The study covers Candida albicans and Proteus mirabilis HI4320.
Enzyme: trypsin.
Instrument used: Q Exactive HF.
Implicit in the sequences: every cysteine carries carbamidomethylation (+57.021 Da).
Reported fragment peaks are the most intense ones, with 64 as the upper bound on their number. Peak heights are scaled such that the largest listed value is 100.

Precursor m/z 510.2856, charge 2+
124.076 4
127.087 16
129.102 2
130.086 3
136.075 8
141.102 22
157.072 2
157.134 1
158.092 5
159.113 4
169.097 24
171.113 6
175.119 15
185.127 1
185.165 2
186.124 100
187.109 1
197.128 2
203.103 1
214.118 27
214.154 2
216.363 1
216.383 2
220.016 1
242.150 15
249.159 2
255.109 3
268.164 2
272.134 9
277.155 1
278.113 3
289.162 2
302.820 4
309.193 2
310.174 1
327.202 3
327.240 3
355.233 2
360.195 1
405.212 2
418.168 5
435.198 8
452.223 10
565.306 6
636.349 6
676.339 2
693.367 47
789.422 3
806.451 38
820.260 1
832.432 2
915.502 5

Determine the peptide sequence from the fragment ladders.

The precursor m/z of 510.2856 at charge 2+ translates to a neutral mass of 1018.557 Da.

y series, read from the C-terminus, starting from water plus a proton (19.018):
y1 175.119: +156.101 = R
y2 289.162: +114.043 = N
y3 452.223: +163.061 = Y
y4 565.306: +113.083 = L/I
y5 636.349: +71.043 = A
y6 693.367: +57.018 = G
y7 806.451: +113.084 = L/I
Going from the last y ion to the whole peptide (MH+): 213.11 = a gap that fits G + R, or N + V (order open)

Beginning at a proton (1.007), read the b ions from the N-terminus:
b2 214.118: +213.111 = a gap that fits G + R, or N + V (order open)
b3 327.202: +113.084 = L/I

Together the steps give {213.111}LGALYNR, with each open stretch written as its mass. Read L as L or I.

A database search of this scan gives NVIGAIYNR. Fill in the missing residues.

213.111: NV, 213.111 by calculation
Peptide mass: 1018.556 Da (calculated).

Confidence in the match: 99%
Matched peaks: 136.075 is imm. Y, 157.134 is int AI-CO, 158.092 is y_1-NH3, 171.113 is int IG, 175.119 is y_1, 185.127 is int AI, 186.124 is a_2, 214.118 is b_2, 242.150 is int IGA, 249.159 is int IY-CO, 272.134 is y_2-NH3, 277.155 is int IY, 278.113 is int YN, 289.162 is y_2, 309.193 is b_3-H2O, 310.174 is b_3-NH3, 327.202 is b_3, 355.233 is int IGAI, 405.212 is int GAIY, 435.198 is y_3-NH3, 452.223 is y_3, 565.306 is y_4, 636.349 is y_5, 676.339 is y_6-NH3, 693.367 is y_6, 789.422 is y_7-NH3, 806.451 is y_7